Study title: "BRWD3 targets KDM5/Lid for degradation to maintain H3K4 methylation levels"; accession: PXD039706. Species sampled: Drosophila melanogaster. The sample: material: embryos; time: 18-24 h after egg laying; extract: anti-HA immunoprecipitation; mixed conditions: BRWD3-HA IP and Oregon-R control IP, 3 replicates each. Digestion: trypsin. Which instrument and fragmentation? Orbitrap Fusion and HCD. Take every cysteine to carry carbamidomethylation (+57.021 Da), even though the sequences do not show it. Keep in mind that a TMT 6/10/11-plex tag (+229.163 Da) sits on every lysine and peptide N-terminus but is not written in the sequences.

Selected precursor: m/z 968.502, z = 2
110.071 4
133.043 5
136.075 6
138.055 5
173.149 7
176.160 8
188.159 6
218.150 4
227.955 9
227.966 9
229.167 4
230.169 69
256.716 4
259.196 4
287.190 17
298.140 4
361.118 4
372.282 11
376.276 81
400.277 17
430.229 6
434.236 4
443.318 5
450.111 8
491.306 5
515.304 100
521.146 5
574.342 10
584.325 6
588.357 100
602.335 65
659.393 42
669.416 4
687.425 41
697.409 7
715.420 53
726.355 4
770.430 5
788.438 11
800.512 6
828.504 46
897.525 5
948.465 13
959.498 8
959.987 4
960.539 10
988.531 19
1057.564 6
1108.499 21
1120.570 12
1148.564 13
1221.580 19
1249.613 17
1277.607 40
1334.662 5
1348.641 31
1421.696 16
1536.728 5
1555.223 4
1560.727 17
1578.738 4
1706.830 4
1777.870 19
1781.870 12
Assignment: GLDSILCCEAPDK
Confidence in the match: 0.99
Modified residues: only the fixed ones
Monoisotopic mass: 1934.9847 Da
Share of listed intensity explained: 87%
Cleavages seen: 12 of 12
Protein: Muscle LIM protein Mlp84B (Mlp84B, Q24400)
Position in protein: 153-165
Precursor neutral mass: 1934.989 Da
Order not fixed by the main ion series: none
Annotated peaks: y_1 = 376.276; y_2 = 491.306; y_3 = 588.357; y_4 = 659.393; y_5 = 788.438; y_6 = 948.465; y_7 = 1108.499; y_8 = 1221.580; y_9 = 1334.662; y_10 = 1421.696; y_11 = 1536.728; b_1 = 287.190; b_2 = 400.277; b_3 = 515.304; b_4 = 602.335; b_5 = 715.420; b_6 = 828.504; b_7 = 988.531; b_8 = 1148.564; b_9 = 1277.607; b_10 = 1348.641; b_12 = 1560.727; y_5-H2O = 770.430; b_4-H2O = 584.325; b_5-H2O = 697.409; a_1 = 259.196; a_2 = 372.282; a_4 = 574.342; a_5 = 687.425; a_6 = 800.512; a_7 = 960.539; a_8 = 1120.570; a_9 = 1249.613; parent-H2O++ = 959.498; parent-NH3++ = 959.987; int(EAP) = 298.140; int(CEA) = 361.118; int(CCE) = 450.111; int(CCEA) = 521.146; C(cam) immonium = 133.043; intact tag = 230.169